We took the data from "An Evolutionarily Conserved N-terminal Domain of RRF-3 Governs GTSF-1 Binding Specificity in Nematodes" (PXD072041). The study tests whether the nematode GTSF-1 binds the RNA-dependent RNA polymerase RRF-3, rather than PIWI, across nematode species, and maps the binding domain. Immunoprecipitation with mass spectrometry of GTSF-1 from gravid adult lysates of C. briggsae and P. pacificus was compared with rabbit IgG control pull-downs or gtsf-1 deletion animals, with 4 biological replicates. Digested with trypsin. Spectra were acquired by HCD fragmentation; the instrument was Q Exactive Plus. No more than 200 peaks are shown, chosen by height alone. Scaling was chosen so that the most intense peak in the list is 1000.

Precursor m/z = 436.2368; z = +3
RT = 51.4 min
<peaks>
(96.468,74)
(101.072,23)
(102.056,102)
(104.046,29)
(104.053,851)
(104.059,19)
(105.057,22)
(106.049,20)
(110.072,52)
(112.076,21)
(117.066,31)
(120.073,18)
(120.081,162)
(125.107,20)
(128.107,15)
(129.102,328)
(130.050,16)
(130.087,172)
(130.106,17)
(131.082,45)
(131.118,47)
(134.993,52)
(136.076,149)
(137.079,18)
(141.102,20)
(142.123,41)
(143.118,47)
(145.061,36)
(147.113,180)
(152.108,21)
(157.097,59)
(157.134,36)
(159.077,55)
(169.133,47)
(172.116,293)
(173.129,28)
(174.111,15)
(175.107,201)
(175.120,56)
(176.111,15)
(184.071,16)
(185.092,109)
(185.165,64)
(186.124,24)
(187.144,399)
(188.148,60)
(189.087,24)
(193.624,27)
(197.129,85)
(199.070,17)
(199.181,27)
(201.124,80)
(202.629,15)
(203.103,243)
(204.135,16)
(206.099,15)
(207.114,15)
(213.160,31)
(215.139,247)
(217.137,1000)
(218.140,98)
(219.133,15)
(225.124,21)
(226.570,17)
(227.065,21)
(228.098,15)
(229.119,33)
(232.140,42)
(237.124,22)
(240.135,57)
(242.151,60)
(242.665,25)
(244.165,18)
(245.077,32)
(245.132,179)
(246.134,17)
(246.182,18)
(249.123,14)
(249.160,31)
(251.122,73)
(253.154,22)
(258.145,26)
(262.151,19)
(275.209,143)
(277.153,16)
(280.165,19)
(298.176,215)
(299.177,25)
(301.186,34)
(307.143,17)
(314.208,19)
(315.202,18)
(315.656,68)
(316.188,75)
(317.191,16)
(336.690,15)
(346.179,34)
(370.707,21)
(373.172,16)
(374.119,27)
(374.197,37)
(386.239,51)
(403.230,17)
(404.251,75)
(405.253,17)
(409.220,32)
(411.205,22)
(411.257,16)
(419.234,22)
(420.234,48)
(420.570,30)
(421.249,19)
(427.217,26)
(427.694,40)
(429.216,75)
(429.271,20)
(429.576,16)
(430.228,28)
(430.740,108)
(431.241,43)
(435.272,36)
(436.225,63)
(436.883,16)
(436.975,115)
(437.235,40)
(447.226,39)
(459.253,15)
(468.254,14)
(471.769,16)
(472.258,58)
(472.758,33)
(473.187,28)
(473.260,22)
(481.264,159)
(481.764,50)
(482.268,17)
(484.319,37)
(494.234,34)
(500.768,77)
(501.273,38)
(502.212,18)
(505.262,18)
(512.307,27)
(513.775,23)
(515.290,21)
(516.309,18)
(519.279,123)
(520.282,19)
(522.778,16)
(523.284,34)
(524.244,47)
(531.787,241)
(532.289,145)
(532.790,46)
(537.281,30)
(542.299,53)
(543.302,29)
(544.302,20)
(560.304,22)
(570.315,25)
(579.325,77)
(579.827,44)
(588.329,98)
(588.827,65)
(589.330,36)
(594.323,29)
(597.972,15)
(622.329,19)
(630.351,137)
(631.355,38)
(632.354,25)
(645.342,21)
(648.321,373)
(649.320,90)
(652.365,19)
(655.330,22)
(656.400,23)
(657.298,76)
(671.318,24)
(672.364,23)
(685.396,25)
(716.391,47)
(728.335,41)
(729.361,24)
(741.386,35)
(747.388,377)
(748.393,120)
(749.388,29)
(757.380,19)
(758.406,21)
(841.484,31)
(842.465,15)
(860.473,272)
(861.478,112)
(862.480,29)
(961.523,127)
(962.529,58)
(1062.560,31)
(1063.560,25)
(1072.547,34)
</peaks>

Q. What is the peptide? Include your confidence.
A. MLTTLVEDEKK (secure, 99%)

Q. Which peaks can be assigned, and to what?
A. 102.056 [immonium E], 104.053 [immonium M], 105.057 [immonium M iso1], 129.102 [y1-H2O], 130.087 [y1-NH3], 130.106 [y1-H2O iso1], 147.113 [y1], 175.107 [internal TT-CO], 176.111 [internal TT-CO iso1], 185.092 [internal TT-H2O], 185.165 [internal LV-CO], 187.144 [internal LT-CO], 188.148 [internal LT-CO iso1], 193.624 [y3-H2O^2+], 197.129 [internal LT-H2O], 201.124 [internal VE-CO], 202.629 [y3^2+], 203.103 [internal TT], 213.160 [internal LV], 215.139 [internal LT], 217.137 [a2], 218.140 [a2 iso1], 227.065 [internal ED-H2O], 229.119 [internal VE], 240.135 [internal EK-H2O], 245.077 [internal ED], 245.132 [b2], 246.134 [b2 iso1], 258.145 [internal EK], 275.209 [y2], 298.176 [internal LTT-H2O], 299.177 [internal LTT-H2O iso1], 314.208 [internal TLV], 315.656 [y5-H2O^2+], 316.188 [internal LTT], 317.191 [internal LTT iso1], 346.179 [b3], 373.172 [internal DEK], 374.119 [internal EDE], 374.197 [y6^2+], 386.239 [y3-H2O], 404.251 [y3], 405.253 [y3 iso1], 419.234 [a4], 429.216 [b4-H2O], 429.271 [internal LTTL], 430.228 [parent-H2O^3+], 430.740 [y7^2+], 431.241 [y7^2+ iso1], 447.226 [b4], 472.258 [y8-H2O^2+], 472.758 [y8-H2O^2+ iso1], 473.187 [internal VEDE], 473.260 [y8-H2O^2+ iso2], 481.264 [y8^2+], 481.764 [y8^2+ iso1], 482.268 [y8^2+ iso2], 502.212 [internal EDEK], 519.279 [y4], 520.282 [y4 iso1], 522.778 [y9-H2O^2+], 531.787 [y9^2+], 532.289 [y9^2+ iso1], 532.790 [y9^2+ iso2], 542.299 [b5-H2O], 543.302 [b5-H2O iso1], 544.302 [b5-H2O iso2], 579.325 [y10-H2O^2+], 579.827 [y10-H2O^2+ iso1], 588.329 [y10^2+], 588.827 [y10^2+ iso1], 589.330 [y10^2+ iso2], 648.321 [y5], 649.320 [y5 iso1], 747.388 [y6], 748.393 [y6 iso1], 842.465 [y7-H2O], 860.473 [y7], 861.478 [y7 iso1], 862.480 [y7 iso2], 961.523 [y8], 962.529 [y8 iso1], 1062.560 [y9], 1063.560 [y9 iso1]

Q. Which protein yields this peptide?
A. 26S proteasome non-ATPase regulatory subunit 2 (WBGene00098470, A0A2A6CAQ7, Pristionchus pacificus), residues 867 to 877.

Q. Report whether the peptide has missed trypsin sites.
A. 1, on the C-terminal side of K10.

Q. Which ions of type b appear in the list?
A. b2, b3 and b4.

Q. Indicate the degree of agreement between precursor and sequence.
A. m/z (calc) = 436.2356; error = +2.7 ppm.